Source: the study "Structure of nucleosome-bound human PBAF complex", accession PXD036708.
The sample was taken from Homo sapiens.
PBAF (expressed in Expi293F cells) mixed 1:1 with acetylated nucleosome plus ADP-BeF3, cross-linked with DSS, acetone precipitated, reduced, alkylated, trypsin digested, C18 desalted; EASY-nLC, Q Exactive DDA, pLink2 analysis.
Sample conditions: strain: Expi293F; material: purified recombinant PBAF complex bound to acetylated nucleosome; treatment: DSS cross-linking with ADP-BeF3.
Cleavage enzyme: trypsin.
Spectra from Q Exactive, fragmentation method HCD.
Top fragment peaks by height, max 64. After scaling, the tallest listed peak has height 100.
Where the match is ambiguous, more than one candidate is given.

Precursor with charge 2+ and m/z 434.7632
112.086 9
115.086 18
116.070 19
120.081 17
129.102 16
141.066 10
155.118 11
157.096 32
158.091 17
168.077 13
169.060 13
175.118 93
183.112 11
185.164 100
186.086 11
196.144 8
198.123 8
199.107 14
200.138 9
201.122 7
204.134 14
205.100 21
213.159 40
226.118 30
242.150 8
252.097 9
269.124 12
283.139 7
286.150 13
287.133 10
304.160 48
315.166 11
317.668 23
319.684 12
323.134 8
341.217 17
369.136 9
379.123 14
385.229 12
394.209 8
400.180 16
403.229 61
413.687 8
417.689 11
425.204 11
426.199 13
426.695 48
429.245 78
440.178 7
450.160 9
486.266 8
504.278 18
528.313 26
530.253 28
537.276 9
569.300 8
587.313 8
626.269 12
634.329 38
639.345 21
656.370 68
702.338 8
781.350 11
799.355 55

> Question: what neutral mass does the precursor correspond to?
The m/z less the proton mass (1.00728), all multiplied by 2, is 867.512 Da.

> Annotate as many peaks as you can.
y2 204.134
y4 429.245
y5 528.313
y6 656.370
y7^2 385.229
b2 213.159
b3 341.217
y1-18 129.102
y3-17 315.166
y6-17 639.345
a2 185.164
PQG internal 283.139

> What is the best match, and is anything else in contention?
VIQVPQGK (99%)

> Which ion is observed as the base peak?
The ion a2 gives the peak at m/z 185.164; it corresponds to the first 2 residues (VI), charge 1+, minus CO.

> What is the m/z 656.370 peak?
The peak at m/z 656.370 is the ion y6, which here means the last 6 residues (QVPQGK), charge 1+.